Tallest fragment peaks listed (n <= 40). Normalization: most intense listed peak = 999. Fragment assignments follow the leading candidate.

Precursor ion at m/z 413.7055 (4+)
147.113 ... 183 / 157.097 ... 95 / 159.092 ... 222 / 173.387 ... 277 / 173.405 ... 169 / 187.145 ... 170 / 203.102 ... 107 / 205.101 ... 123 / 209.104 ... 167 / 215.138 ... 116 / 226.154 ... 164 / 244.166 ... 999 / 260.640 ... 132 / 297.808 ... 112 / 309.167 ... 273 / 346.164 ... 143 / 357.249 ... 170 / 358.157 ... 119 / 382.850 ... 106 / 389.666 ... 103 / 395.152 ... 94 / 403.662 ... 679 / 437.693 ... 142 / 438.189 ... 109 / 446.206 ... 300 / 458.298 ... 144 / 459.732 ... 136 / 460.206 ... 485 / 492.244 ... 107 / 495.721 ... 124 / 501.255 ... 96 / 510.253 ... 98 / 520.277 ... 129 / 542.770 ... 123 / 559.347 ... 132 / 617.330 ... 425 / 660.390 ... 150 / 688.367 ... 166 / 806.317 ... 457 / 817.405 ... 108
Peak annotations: y4 = 520.277; y4++ = 260.640; y5 +P = 617.330; y5++ = 309.167; y6 +A = 688.367; y7 +Q(deam) = 817.405; y8++ +T = 459.732; y9++ +T = 510.253; b2 +LT = 215.138; y9-H2O++ = 501.255; a2 = 187.145; internal HAH = 346.164; imm(W) = 159.092
Leading candidate: LTMWTTTQ(deam)APHAHR
Est. probability: 98%
PTMs: deamidation on Q8; Calculated mass: 1650.7937 Da; Intensity explained: 27%; Cleavages seen: 7 of 13; From protein: Carbon monoxide dehydrogenase large chain (cutL2, A0A0D8FV27); Species: Ferrimicrobium acidiphilum; Precursor neutral mass: 1650.793 Da; Residues whose order the peaks leave open: L1-T2, M3-T5, H11-R14

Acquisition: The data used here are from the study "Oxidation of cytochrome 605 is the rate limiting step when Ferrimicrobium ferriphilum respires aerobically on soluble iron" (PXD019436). The material is from Ferrimicrobium acidiphilum DSM 19497. Recorded for this sample: run type: fraction series; strain: DSM 19497; material: cells; fraction: basic reverse phase fraction 11. Protein digestion was performed with trypsin. Mass spectrometer Orbitrap Fusion, fragmentation HCD.